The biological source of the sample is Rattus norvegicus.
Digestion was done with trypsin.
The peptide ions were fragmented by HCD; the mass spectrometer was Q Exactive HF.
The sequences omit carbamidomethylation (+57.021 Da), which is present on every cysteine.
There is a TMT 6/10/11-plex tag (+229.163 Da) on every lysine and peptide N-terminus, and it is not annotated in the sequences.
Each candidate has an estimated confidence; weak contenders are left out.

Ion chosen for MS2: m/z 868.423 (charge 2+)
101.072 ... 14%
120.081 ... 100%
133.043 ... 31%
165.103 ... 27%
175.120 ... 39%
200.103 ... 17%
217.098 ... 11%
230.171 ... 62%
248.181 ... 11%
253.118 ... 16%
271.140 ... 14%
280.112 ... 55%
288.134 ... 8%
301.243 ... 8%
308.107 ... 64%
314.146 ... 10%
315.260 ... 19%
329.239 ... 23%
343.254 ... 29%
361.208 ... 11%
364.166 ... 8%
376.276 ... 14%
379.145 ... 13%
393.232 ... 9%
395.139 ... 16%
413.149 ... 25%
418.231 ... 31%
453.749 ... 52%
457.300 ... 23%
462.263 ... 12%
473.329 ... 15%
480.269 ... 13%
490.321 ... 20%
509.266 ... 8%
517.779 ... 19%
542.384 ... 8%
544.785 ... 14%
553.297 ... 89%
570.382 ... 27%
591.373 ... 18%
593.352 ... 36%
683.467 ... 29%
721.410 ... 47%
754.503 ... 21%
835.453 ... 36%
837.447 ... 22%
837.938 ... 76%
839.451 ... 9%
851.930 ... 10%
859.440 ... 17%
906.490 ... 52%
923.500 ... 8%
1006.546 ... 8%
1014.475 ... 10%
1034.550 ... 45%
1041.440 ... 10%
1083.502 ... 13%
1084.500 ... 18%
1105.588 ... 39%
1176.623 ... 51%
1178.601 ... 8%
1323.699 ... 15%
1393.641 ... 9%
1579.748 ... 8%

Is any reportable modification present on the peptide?
No, none to report.

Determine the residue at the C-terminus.
Serine [S].

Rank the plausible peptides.
* YSIQNAQAAFCFS, probability 0.99

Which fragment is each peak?
253.118 y2; 413.149 y3; 393.232 b1; 480.269 b2; 593.352 b3; 721.410 b4; 835.453 b5; 906.490 b6; 1034.550 b7; 1105.588 b8; 1176.623 b9; 1323.699 b10; 395.139 y3-H2O; 271.140 int AQA; 314.146 int QNA; 379.145 int AFC; 101.072 imm(Q); 120.081 imm(F); 133.043 imm(C(cam)); 230.171 whole tag

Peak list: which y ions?
y2 and y3.

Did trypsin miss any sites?
Zero missed sites.

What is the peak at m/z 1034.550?
The ion b7 accounts for m/z 1034.550: the first 7 residues (YSIQNAQ), charge 1+.